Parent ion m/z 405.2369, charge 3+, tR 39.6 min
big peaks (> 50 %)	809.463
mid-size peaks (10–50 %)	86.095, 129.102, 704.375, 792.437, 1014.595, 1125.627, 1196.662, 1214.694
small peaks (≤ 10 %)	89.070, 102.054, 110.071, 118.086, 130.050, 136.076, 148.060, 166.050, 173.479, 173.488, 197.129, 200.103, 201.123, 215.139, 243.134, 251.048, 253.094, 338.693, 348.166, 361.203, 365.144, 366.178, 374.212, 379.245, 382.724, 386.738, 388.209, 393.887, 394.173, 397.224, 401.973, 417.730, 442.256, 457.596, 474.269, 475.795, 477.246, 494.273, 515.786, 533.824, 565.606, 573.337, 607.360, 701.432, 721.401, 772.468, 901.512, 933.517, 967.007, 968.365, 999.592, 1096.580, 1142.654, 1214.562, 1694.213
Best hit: AQLEAKVRGLE
Confidence: very strong, 99%
Next best: nothing close
Calculated monoisotopic mass: 1212.6826 Da
Precursor mass error: +5.1 ppm
Intensity explained: 30%
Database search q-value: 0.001
Protein: Voltage-gated monoatomic cation channel TMEM109 (TMEM109, Q9BVC6)
Position in protein: 210-220
Protein's organism: Homo sapiens
Neutral mass: 1212.689 Da
Peak identities: y(1)+ at 148.060 | y(4)+ at 474.269 | y(5)+ at 573.337 | y(6)+ at 701.432 | y(7)+ at 772.468 | y(7)++ at 386.738 | y(8)+ at 901.512 | y(9)+ at 1014.595 | y(10)+ at 1142.654 | b(2)+ at 200.103 | b(10)++ at 533.824 | y(1)-H2O+ at 130.050 | y(2)-H2O+ at 243.134 | y(8)-H2O++ at 442.256 | y(10)-NH3+ at 1125.627 | imm L/I at 86.095 | imm E at 102.054

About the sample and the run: The biological material was derived from Homo sapiens. Conditions of this sample: run type: fraction series; strain: SK-N-MC expressing HLA-A*02:01; material: cells; health: Ewing sarcoma; treatment: untreated; extract: HLA class I peptides (bb7.2 immunoprecipitation); fraction: 6. No protease was added before measurement. The peptides were measured on Orbitrap Fusion.